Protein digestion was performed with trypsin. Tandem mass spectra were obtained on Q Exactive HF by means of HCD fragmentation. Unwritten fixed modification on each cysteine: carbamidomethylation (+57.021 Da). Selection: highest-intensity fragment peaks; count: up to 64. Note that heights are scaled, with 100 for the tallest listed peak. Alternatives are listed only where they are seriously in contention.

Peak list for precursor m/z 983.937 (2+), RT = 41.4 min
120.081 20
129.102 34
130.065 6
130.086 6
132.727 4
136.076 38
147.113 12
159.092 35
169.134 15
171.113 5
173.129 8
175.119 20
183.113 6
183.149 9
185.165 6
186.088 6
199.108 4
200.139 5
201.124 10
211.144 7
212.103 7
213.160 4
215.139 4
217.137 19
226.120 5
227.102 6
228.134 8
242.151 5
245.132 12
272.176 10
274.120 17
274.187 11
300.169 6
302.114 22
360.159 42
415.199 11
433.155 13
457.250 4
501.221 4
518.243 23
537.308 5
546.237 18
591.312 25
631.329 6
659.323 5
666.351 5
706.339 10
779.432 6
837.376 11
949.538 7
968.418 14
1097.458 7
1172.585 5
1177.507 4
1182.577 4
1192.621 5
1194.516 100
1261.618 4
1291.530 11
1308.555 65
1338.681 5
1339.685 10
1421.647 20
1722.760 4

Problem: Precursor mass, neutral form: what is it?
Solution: 1965.859 Da = 2 × (m/z − 1.00728).

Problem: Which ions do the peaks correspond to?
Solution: y1 175.119, y2 274.187, y5 591.312, y6 706.339, y7 837.376, y8 968.418, y9 1097.458, y10 1194.516, y11 1308.555, y12 1421.647, y14 1722.760, b2 245.132, b3 360.159, b4 546.237, b5 659.323, y11-NH3 1291.530, a2 217.137, a4 518.243, a5 631.329, int(PE-CO) 199.108, int(IN-CO) 200.139, int(NP) 212.103, int(PE) 227.102, int(IN) 228.134, int(WI-CO) 272.176, int(DW-CO) 274.120, int(WI) 300.169, int(DW) 302.114, int(DWI) 415.199, int(MDW) 433.155, immonium W 159.092

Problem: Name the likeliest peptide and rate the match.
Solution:
#1 LMDWINPEMMDSTEVR - 0.99

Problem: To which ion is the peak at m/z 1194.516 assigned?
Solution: m/z 1194.516 is identified as y10, representing the last 10 residues (PEMMDSTEVR), charge 1+.

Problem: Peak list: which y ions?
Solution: y1, y2, y5, y6, y7, y8, y9, y10, y11, y12 and y14.